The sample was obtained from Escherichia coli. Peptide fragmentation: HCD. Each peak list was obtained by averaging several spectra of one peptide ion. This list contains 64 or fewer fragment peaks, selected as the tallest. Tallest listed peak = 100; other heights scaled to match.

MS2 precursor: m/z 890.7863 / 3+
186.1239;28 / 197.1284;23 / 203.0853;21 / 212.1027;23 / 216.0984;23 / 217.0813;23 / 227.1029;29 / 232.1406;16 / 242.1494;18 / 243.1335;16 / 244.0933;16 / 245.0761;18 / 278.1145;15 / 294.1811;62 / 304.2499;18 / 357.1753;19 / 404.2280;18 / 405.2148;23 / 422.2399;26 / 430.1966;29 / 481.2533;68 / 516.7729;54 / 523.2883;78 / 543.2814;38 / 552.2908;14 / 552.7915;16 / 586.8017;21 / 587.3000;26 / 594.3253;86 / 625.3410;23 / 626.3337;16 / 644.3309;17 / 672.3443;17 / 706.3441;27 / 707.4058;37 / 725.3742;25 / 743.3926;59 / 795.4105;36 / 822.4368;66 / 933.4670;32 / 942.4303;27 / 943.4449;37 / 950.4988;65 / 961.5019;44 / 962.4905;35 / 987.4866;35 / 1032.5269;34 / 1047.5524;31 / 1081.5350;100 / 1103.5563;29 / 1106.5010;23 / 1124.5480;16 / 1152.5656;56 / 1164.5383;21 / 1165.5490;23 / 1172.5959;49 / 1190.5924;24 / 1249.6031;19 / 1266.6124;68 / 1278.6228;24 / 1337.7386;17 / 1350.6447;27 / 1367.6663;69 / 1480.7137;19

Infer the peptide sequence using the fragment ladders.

The neutral mass of the precursor (m/z 890.7863, 3+) is 2669.337 Da.

y ions read from the C-terminal end; the starting point is water plus a proton (19.018):
y2 294.1811: +275.1633 = a gap consistent with F + K
y3 422.2399: +128.0588 = Q
y4 523.2883: +101.0484 = T
y5 594.3253: +71.0370 = A
y6 707.4058: +113.0805 = L/I
y7 822.4368: +115.0310 = D
y8 950.4988: +128.0620 = Q
y9 1081.5350: +131.0362 = M
y10 1152.5656: +71.0306 = A
y11 1266.6124: +114.0468 = N
y12 1367.6663: +101.0539 = T
Between the last y ion and the whole peptide (MH+): 1302.68 = a gap (residues unknown)

The b series goes from the N-terminus, and its starting value is a proton (1.007):
b2 245.0761: +244.0688 = a gap consistent with D + E, or M(+15.99) + P
b4 430.1966: +185.1205 = a gap consistent with G + K
b5 543.2814: +113.0848 = L/I
b6 644.3309: +101.0495 = T
b7 743.3926: +99.0617 = V
b9 961.5019: +218.1093 = a gap consistent with A + F
b10 1032.5269: +71.0250 = A
b11 1103.5563: +71.0294 = A
b12 1190.5924: +87.0361 = S

b 1190.5924 plus y 1367.6663 differs from the neutral mass plus two protons by 113.09 = L/I

These singly charged ions give only part of the sequence: (244.0688 Da)(185.1205 Da)LTV(218.1093 Da)AASLTNAMQDLATQ(275.1633 Da). I and L are not distinguished.

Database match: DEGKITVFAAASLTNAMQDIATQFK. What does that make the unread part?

DE accounts for the 244.0688 gap (calc. 244.070).
GK accounts for the 185.1205 gap (calc. 185.116).
FA accounts for the 218.1093 gap (calc. 218.106).
FK accounts for the 275.1633 gap (calc. 275.163).
Its calculated mass is 2669.337 Da, and the precursor gives 2669.337.

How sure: very strong
Peak labels:
* 1081.5350 = y9
* 594.3253 = y5
* 523.2883 = y4
* 1367.6663 = y12
* 1266.6124 = y11
* 481.2533 = b9^2+
* 822.4368 = y7
* 950.4988 = y8
* 294.1811 = y2
* 743.3926 = b7
* 1152.5656 = y10
* 516.7729 = b10^2+
* 1172.5959 = b12-H2O
* 961.5019 = b9
* 543.2814 = b5
* 707.4058 = y6
* 795.4105 = b16^2+
* 962.4905 = b9 isotope
* 1032.5269 = b10
* 933.4670 = y8-NH3
* 1103.5563 = b11
* 430.1966 = b4
* 186.1239 = int GK
* 1350.6447 = y12-NH3
* 422.2399 = y3
* 587.3000 = b12-NH3^2+
* 725.3742 = b7-H2O
* 1190.5924 = b12
* 216.0984 = int TN
* 217.0813 = a2
* 405.2148 = y3-NH3
* 203.0853 = int AM
* 586.8017 = b12-H2O^2+
* 1249.6031 = y11-NH3
* 357.1753 = int QDI
* 404.2280 = y3-H2O
* 245.0761 = b2
* 644.3309 = b6
* 244.0933 = int QD
* 552.7915 = b11^2+ isotope
* 552.2908 = b11^2+